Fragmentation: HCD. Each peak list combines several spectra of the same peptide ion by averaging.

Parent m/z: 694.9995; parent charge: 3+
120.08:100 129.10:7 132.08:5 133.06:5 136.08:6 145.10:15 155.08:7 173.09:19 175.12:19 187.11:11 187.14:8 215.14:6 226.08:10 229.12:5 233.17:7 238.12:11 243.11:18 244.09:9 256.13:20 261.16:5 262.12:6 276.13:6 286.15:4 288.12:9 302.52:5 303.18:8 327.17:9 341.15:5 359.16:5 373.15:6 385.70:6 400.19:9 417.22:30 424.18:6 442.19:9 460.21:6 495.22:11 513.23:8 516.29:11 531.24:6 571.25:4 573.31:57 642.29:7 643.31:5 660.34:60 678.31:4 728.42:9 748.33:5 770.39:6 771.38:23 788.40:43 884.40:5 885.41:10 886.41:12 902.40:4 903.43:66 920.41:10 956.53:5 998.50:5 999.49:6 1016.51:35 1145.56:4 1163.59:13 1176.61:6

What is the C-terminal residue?
That is arginine (R).

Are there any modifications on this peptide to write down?
No modifications to list.

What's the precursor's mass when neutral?
Mass (neutral) 2081.977 Da, computed as (m/z − 1.00728) × 3.

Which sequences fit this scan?
- ATTADAFNQFLDQSGVNQR, probability 99%

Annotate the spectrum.
m/z 120.08: imm. F
m/z 145.10: a2
m/z 155.08: b2-H2O
m/z 173.09: b2
m/z 175.12: y1
m/z 229.12: int LD
m/z 233.17: int FL-CO
m/z 243.11: int NQ
m/z 244.09: int DQ
m/z 256.13: b3-H2O
m/z 261.16: int FL
m/z 262.12: int FN
m/z 276.13: int QF
m/z 286.15: y2-NH3
m/z 288.12: int TAD
m/z 303.18: y2
m/z 327.17: b4-H2O
m/z 359.16: int TADA
m/z 385.70: y7-H2O 2+
m/z 400.19: y3-NH3
m/z 417.22: y3
m/z 442.19: b5-H2O
m/z 460.21: b5
m/z 513.23: b6-H2O
m/z 516.29: y4
m/z 531.24: b6
m/z 573.31: y5
m/z 643.31: y6-NH3
m/z 660.34: y6
m/z 678.31: b7
m/z 770.39: y7-H2O
m/z 771.38: y7-NH3
m/z 788.40: y7
m/z 886.41: y8-NH3
m/z 902.40: b9-H2O
m/z 903.43: y8
m/z 920.41: b9
m/z 998.50: y9-H2O
m/z 999.49: y9-NH3
m/z 1016.51: y9
m/z 1163.59: y10

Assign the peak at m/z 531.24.
That's b6 at m/z 531.24, in other words the first 6 residues (ATTADA), charge 1+.

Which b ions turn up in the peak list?
b2, b5, b6, b7 and b9.